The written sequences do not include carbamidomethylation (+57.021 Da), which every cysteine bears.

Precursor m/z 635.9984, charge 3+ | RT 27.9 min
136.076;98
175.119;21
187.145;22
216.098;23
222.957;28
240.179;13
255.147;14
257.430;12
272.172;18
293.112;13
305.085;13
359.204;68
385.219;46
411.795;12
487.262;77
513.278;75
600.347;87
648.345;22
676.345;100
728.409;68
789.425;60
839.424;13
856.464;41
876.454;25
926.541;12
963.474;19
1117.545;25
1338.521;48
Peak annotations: 175.119 (y1 +R), 272.172 (y2 +P), 359.204 (y3 +S), 487.262 (y4 +Q), 600.347 (y5 +I), 728.409 (y6 +Q), 856.464 (y7 +Q), 385.219 (b3 +RID), 513.278 (b4 +Q), 676.345 (b5 +Y), 789.425 (b6 +L), 876.454 (b7 +S), 255.147 (y2-NH3), 648.345 (a5), 216.098 (internal-SQ), 136.076 (Imm-Y)
Likeliest peptide: RIDQYLSSSQQIQSPR
Probability correct: 99%
Other contenders: none
Chemical formula: C80H132N26O28; Theoretical neutral mass: 1904.9704 Da; Precursor mass error: +1.5 ppm; Intensity explained: 79%; Bond coverage: 12 of 15; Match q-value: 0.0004; Order not fixed by the main ion series: R1-D3

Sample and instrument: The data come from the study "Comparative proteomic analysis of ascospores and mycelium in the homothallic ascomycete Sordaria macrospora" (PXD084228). The sample was taken from Sordaria macrospora. Recorded for this sample: genotype: wild type; medium: SWG medium. The protease used was trypsin. The measurements used Q Exactive HF as the mass spectrometer and HCD for fragmentation.